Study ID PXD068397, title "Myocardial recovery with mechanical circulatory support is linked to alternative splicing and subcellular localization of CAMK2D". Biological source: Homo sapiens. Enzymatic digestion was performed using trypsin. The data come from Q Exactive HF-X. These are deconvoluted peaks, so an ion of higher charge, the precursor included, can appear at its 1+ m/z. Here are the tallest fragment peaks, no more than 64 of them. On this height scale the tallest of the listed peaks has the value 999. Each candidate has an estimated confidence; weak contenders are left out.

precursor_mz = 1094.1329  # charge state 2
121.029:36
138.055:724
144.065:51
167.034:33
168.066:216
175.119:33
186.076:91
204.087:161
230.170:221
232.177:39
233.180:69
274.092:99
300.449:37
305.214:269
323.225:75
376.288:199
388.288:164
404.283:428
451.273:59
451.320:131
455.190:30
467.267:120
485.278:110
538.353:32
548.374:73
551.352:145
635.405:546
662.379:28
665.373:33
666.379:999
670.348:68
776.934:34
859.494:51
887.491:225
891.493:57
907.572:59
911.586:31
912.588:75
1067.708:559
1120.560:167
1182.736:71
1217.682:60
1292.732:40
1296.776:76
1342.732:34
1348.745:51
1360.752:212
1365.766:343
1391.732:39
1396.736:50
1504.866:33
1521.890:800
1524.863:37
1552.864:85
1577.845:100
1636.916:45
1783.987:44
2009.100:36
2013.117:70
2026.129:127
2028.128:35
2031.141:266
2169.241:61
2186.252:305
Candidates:
1. [TMTpro]-VFDPQNDK[TMTpro]PSK[TMTpro], probability 99%
Elemental formula: C80[13C]21H162N18[15N]6O28
Precursor mass error: -0.2 ppm
Matched intensity: 53%
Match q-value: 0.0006
Protein: Actin-related protein 2/3 complex subunit 3 (ARPC3, O15145)
Protein positions: 148-158
Neutral mass: 2186.251 Da
Stretches of unproven order: P4-Q5
Peak identities:
m/z 451.320: y1
m/z 538.353: y2
m/z 635.405: y3
m/z 1067.708: y4
m/z 1182.736: y5
m/z 1296.776: y6
m/z 1521.890: y8
m/z 1636.916: y9
m/z 1783.987: y10
m/z 404.283: b1
m/z 551.352: b2
m/z 666.379: b3
m/z 891.493: b5
m/z 1120.560: b7
m/z 1552.864: b8
m/z 776.934: b8²⁺
m/z 1504.866: y8-NH3
m/z 376.288: a1
m/z 1524.863: a8
m/z 455.190: internal-DPQN
m/z 662.379: internal-NDK[TMTpro]
m/z 887.491: internal-PQNDK[TMTpro]
m/z 305.214: intact tag